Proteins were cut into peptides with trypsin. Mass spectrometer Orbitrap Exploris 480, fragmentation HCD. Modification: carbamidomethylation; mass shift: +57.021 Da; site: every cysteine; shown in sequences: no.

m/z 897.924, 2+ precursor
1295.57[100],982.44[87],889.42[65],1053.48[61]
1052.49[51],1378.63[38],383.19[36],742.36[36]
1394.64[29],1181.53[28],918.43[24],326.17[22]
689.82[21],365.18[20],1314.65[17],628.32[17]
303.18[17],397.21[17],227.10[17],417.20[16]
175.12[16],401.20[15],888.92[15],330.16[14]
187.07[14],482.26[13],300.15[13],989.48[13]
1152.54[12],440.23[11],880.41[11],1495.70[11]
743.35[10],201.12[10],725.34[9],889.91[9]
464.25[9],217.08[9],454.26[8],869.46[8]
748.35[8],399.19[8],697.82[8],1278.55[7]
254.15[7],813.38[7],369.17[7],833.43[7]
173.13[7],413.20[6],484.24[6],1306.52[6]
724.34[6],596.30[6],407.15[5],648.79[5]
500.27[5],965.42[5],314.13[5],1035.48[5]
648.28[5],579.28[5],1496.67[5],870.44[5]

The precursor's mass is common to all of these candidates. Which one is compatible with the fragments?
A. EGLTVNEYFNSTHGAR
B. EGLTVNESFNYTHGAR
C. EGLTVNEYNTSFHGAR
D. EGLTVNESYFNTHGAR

Answer: A

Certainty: near certain, 99%
Identified fragments: y11 1295.57, y8 889.42, b9 1053.48, y9 1052.49, b4-18 383.19, y7 742.36, y12 1394.64, y10 1181.53, y6 628.32, y3 303.18, y1 175.12, b4 401.20, precursor-18^2 888.92, b2 187.07, b5-18 482.26, b3 300.15, y4 440.23, y13 1495.70, b7 743.35, int(TV) 201.12, b7-18 725.34, y13^2 748.35, y12^2 697.82, y11-17 1278.55, int(TV-28) 173.13, y7-18 724.34, b6-18 596.30, int(NEY) 407.15, b5 500.27, b9-18 1035.48, y11^2 648.28